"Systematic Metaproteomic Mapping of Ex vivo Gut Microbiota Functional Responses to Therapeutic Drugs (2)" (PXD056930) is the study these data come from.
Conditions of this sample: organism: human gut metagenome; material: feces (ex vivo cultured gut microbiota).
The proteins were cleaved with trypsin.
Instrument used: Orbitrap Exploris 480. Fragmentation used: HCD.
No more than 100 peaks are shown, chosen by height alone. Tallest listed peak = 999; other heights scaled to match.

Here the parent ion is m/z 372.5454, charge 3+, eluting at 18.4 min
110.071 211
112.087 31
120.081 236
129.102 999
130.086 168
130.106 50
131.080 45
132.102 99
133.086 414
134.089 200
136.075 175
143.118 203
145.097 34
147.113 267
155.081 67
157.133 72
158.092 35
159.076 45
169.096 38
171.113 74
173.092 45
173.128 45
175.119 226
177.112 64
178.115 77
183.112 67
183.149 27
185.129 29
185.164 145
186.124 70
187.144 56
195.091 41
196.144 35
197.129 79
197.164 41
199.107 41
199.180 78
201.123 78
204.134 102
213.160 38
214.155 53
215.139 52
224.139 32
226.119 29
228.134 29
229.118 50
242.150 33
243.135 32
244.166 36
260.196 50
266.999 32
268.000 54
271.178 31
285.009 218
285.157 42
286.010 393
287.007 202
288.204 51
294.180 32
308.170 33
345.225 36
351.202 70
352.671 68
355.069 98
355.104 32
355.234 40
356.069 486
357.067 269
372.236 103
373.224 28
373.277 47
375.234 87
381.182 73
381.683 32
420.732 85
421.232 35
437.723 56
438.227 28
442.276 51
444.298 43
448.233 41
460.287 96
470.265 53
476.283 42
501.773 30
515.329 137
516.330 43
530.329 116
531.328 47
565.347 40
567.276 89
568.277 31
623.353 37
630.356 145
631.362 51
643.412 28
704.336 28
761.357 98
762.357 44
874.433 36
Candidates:
  LKIGHSEFGK - 0.99
Modified residues: none
Theoretical neutral mass: 1114.6135 Da
Precursor error: +0.8 ppm
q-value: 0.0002
Precursor neutral mass: 1114.614 Da
Order not fixed by the main ion series: S6-E7
Marked peaks:
y1: 147.113
y2: 204.134
y3: 351.202
y5: 567.276
y6: 704.336
y6++: 352.671
y7: 761.357
y7++: 381.182
y8: 874.433
y8++: 437.723
y9++: 501.773
y1-H2O: 129.102
y1-NH3: 130.086
y2-H2O: 186.124
b8-NH3++: 448.233
immonium H: 110.071
immonium F: 120.081
y1-H2O 13C: 130.106
y7++ 13C: 381.683
y8++ 13C: 438.227
y5 13C: 568.277
y7 13C: 762.357